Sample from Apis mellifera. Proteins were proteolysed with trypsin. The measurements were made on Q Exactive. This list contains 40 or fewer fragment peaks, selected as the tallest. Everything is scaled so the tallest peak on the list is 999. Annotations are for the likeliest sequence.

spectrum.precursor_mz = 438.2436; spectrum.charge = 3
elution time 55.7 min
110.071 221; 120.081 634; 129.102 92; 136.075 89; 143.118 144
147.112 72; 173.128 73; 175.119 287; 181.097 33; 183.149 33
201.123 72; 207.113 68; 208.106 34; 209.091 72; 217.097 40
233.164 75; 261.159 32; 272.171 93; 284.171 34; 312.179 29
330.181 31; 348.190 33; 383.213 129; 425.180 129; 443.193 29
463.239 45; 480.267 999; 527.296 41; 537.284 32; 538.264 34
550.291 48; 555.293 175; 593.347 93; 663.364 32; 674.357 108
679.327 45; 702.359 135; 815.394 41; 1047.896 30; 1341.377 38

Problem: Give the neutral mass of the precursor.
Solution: In daltons, 1311.709, from (m/z − 1.00728) × 3.

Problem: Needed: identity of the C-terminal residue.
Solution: R (arginine).

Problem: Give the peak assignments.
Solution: 175.119 (y1 +R), 312.179 (y2 +H), 383.213 (y3 +A), 480.267 (y4 +P), 593.347 (y5 +I), 463.239 (y4-NH3), 208.106 (b2-H2O), 209.091 (b2-NH3), 443.193 (b4-NH3), 555.293 (b5-H2O), 702.359 (b6-H2O), 173.128 (internal-SL-CO), 201.123 (internal-SL), 233.164 (internal-LF-CO), 261.159 (internal-LF), 330.181 (internal-FSL-H2O), 348.190 (internal-FSL), 110.071 (imm H), 120.081 (imm F)

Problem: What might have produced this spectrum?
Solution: QPFSLFIPAHR
Probability correct: 99%

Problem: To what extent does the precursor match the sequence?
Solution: The m/z should be 438.2435 in theory, so the error is +0.1 ppm.

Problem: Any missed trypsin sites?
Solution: Zero missed sites.